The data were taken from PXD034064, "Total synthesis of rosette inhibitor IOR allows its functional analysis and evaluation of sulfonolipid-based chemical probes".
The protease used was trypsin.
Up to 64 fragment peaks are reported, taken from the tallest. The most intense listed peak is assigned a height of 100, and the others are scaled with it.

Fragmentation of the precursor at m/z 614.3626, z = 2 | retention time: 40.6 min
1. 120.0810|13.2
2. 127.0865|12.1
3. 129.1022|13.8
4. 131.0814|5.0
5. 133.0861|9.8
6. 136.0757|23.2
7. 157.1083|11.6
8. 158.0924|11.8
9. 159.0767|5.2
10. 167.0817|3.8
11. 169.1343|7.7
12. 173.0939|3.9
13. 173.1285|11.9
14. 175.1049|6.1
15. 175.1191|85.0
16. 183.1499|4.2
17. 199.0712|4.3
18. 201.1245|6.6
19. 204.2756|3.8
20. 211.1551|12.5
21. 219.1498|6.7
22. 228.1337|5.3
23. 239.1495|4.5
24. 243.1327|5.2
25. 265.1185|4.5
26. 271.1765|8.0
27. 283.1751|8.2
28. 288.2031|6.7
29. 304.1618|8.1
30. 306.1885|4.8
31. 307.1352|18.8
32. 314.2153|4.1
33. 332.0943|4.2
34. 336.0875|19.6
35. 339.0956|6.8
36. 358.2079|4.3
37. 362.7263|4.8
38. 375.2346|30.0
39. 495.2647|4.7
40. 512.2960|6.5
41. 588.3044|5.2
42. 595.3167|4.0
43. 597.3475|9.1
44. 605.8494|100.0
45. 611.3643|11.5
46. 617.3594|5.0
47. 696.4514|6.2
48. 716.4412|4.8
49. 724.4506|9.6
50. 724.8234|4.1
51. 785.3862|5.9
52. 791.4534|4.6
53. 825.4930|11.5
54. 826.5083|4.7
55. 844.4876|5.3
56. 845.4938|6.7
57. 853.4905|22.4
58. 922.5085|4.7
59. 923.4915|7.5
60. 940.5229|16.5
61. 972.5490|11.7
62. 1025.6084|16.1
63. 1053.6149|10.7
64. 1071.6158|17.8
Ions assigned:
157.11,y1-H2O
158.09,y1-NH3
173.13,internal-SI-CO
175.12,y1
201.12,internal-SI
228.13,internal-VQ
239.15,b2-NH3
243.13,internal-LE
271.18,y2-NH3
288.20,y2
306.19,b5(2+)
358.21,y3-NH3
362.73,b6(2+)
375.23,y3
495.26,b4-NH3
512.30,b4
605.85,parent-NH3(2+)
611.36,b5
617.36,y5
696.45,a6
716.44,y6
724.45,b6
825.49,a7
844.49,y7
853.49,b7
922.51,b8-H2O
923.49,b8-NH3
940.52,b8
972.55,y8
1025.61,a9
1053.61,b9
1071.62,y9
Likeliest peptide: RVQQVLESIR
Conf.: 99%
Monoisotopic mass: 1226.7095 Da
Error: +0.9 ppm
Cleavages seen: 9 of 9
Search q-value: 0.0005
Organism: Salpingoeca rosetta